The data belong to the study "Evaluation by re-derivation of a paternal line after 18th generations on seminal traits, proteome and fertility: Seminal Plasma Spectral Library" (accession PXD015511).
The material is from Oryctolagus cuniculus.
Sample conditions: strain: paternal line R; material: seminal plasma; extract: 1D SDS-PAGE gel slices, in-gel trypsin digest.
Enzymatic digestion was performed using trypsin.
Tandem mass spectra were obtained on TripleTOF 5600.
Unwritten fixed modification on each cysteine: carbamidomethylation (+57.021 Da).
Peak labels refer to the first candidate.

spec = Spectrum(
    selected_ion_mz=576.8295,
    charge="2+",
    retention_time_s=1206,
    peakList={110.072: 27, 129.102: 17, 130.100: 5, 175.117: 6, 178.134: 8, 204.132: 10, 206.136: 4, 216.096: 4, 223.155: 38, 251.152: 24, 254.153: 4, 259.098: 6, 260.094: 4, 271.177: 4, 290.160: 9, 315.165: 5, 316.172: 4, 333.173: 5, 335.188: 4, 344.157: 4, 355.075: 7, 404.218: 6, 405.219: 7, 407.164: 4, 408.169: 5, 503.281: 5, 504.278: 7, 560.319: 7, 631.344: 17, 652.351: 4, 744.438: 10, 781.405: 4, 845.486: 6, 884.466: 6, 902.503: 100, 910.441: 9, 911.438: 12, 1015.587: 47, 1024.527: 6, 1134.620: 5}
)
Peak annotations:
110.072  imm. H
175.117  y1
216.096  int(SQ)
223.155  a2
251.152  b2
271.177  y2-NH3
290.160  b3-H2O
344.157  int(AGSQ)
560.319  y5
631.344  y6
744.438  y7
845.486  y8
902.503  y9
1015.587  y10
First choice: HLGTLAGSQIR, secure, 99%
Monoisotopic mass: 1151.6411 Da
Precursor error: +2.9 ppm
Bonds covered: 7 of 10
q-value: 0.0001
Source protein: Aldehyde oxidase 1 (AOX1, P80456)
Residues: 340-350
Taxon: Oryctolagus cuniculus